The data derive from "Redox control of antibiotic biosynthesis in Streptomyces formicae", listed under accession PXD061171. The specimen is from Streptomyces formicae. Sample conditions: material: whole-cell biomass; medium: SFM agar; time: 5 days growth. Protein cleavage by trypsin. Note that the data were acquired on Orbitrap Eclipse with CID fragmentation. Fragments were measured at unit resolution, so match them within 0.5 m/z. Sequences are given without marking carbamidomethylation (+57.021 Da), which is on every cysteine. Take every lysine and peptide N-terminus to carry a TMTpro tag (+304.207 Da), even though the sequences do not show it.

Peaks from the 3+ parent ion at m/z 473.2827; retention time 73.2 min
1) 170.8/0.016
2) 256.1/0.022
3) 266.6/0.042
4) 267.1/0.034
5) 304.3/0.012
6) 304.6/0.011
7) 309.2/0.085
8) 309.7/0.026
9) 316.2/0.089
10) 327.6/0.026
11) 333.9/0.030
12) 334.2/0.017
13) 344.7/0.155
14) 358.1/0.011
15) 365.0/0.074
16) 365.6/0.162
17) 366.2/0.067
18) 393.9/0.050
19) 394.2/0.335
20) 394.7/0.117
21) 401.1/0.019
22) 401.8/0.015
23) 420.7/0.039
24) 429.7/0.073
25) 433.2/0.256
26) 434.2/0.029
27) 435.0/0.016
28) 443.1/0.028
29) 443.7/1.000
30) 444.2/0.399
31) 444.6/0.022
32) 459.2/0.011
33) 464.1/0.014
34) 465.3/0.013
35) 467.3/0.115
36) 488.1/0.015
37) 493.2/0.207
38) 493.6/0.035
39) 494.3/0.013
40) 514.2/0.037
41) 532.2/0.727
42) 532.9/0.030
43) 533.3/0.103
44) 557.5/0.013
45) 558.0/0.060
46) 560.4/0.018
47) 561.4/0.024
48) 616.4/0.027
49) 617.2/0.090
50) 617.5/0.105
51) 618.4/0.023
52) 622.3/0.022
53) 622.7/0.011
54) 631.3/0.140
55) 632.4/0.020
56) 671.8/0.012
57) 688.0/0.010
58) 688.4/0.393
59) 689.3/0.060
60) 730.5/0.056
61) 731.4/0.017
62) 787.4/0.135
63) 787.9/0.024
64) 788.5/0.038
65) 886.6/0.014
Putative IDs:
1. ALAGLGVVEER, 99%
Chemical formula: C56[13C]7H109N15[15N]2O19
Precursor mass error: +0.1 ppm
Bonds covered: 8 of 10
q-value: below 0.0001
From protein: O-methyltransferase, family 2 (KY5_6801, A0A291QJB7)
Neutral mass: 1416.826 Da
Order not shown by the fragments: A1-A3
Identified fragments: 443.7 [b7^2+]; 532.2 [y4]; 688.4 [y6]; 394.2 [b6^2+]; 433.2 [y3]; 493.2 [b8^2+]; 365.6 [b5^2+]; 344.7 [y6^2+]; 631.3 [y5]; 787.4 [b6]; 467.3 [prec-H2O^3+]; 617.2 [b4]; 316.2 [y5^2+]; 309.2 [b4^2+]; 429.7 [y8^2+]; 689.3 [y6 M+1]; 558.0 [b9^2+]; 730.5 [b5]; 266.6 [y4^2+]; 420.7 [y8-H2O^2+]; 514.2 [y4-H2O]; 434.2 [y3 M+1]; 622.3 [b10^2+]; 632.4 [y5 M+1]; 731.4 [b5 M+1]; 886.6 [b7]